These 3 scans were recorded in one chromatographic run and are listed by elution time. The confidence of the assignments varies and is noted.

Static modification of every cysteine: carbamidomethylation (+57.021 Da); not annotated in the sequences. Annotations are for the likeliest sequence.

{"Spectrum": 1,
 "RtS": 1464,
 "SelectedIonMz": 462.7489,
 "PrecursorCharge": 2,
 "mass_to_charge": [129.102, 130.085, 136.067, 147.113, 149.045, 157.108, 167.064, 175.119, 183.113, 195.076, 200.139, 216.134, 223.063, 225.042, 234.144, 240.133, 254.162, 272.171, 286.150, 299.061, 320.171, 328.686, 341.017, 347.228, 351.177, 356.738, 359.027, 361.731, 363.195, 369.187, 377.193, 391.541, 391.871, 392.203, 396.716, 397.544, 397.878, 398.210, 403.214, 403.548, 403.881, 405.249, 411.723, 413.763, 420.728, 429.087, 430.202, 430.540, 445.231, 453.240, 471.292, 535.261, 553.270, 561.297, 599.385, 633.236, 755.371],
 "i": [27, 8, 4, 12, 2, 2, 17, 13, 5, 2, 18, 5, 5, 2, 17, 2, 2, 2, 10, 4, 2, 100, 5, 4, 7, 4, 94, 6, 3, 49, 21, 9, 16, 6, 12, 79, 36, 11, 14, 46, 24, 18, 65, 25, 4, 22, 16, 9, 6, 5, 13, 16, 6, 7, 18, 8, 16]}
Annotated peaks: nothing assigned
Putative peptide: none found
Precursor neutral mass: 923.483 Da

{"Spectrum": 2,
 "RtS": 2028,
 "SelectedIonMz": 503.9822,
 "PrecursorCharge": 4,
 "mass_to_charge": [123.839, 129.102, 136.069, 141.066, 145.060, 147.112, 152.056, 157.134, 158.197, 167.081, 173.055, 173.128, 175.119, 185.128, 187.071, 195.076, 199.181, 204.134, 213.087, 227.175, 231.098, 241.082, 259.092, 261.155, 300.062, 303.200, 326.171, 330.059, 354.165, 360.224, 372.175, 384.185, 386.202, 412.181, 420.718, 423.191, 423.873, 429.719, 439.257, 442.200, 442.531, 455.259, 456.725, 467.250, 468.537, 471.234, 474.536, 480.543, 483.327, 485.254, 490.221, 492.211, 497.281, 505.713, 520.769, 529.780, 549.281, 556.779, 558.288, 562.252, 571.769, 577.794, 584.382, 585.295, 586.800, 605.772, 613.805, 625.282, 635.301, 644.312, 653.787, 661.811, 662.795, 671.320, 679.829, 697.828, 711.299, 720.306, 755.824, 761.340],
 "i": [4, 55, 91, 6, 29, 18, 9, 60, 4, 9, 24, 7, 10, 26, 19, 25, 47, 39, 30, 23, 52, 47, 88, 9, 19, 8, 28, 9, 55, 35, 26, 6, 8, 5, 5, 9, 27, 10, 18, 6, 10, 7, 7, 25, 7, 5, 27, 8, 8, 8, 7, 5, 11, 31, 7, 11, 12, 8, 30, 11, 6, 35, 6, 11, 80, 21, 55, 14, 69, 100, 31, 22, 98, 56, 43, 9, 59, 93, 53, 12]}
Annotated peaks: nothing assigned
Putative peptide: no confident match
Precursor neutral mass: 2011.900 Da

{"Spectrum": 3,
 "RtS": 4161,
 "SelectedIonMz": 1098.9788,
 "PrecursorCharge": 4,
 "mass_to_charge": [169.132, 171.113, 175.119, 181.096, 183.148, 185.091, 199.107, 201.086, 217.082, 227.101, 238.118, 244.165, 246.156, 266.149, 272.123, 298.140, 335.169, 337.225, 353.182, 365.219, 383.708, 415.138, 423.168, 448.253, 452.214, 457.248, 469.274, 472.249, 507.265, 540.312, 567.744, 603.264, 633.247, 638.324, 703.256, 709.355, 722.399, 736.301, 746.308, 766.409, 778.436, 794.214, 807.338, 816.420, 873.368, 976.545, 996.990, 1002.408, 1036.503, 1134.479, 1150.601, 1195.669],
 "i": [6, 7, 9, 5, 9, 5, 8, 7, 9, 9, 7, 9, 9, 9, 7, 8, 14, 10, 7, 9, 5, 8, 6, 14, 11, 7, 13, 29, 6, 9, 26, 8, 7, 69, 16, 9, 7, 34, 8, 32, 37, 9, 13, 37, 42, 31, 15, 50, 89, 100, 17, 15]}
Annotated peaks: nothing assigned
Putative peptide: unassigned
Precursor neutral mass: 4391.886 Da

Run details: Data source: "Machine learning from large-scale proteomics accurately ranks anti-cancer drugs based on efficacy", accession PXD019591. Sample source (organism): Homo sapiens. Recorded for this sample: material: cancer cell line. Digestion protease: trypsin. The spectra were recorded on Q Exactive Plus.